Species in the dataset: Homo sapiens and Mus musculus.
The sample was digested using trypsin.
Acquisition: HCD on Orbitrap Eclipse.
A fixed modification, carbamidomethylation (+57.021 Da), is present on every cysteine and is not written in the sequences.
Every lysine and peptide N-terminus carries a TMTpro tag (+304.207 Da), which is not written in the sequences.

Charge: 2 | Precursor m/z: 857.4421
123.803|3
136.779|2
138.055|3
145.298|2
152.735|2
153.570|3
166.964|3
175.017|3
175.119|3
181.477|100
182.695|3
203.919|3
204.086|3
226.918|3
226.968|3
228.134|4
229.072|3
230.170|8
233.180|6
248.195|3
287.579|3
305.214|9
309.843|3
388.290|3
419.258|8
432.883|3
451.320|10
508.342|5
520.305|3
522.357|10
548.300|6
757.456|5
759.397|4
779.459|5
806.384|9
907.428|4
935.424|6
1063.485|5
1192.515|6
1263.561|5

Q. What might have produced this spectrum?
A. NEEEEQEAK
Reliability: 99%

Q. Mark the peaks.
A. 305.214 = cleaved tag | 419.258 = b1 | 451.320 = y1 | 520.305 = a2 | 522.357 = y2 | 548.300 = b2 | 779.459 = y4 | 806.384 = b4 | 907.428 = a5 | 935.424 = b5 | 1063.485 = b6 | 1192.515 = b7 | 1263.561 = b8

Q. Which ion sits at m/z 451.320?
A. It is y1 at m/z 451.320: the last residue (K), charge 1+.

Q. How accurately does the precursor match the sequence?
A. The calculated m/z equals 857.4430; accordingly, the error equals -1.0 ppm.

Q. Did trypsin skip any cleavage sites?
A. It has none.

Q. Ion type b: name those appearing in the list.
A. b1, b2, b4, b5, b6, b7 and b8.